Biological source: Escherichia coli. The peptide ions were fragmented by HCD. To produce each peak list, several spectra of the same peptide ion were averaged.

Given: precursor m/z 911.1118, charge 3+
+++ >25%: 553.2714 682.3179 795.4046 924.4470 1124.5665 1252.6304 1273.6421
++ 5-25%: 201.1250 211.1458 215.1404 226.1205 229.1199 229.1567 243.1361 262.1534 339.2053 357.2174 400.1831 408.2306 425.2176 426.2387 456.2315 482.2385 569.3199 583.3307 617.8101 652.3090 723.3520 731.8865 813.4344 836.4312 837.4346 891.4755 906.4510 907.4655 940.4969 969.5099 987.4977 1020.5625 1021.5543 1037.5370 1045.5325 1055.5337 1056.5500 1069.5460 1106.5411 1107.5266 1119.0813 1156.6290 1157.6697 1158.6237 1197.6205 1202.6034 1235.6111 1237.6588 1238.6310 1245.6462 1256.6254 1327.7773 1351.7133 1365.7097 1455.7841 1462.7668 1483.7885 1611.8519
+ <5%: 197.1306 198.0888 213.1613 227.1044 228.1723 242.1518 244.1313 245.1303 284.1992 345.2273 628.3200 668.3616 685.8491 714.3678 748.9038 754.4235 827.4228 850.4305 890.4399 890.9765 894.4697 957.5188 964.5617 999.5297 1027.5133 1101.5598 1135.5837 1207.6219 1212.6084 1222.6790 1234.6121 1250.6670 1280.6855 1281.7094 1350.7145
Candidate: LTNNN[Deamidated]AQGEYYITDIIALAYQEGR
Probability correct: 0.50
Alternative assignments: LTNN[Deamidated]NAQGEYYITDIIALAYQEGR - 0.25; LTN[Deamidated]NNAQGEYYITDIIALAYQEGR - 0.15
The doubt is over which residue is modified.
Peak assignments (first sequence): 197.1306 b2-H2O, 215.1404 b2, 245.1303 y4^2, 425.2176 b4-H2O, 652.3090 y5, 723.3520 y6, 731.8865 y13^2, 813.4344 y14^2, 836.4312 y7, 890.4399 y8-NH3, 907.4655 y8, 1020.5625 y9, 1462.7668 y13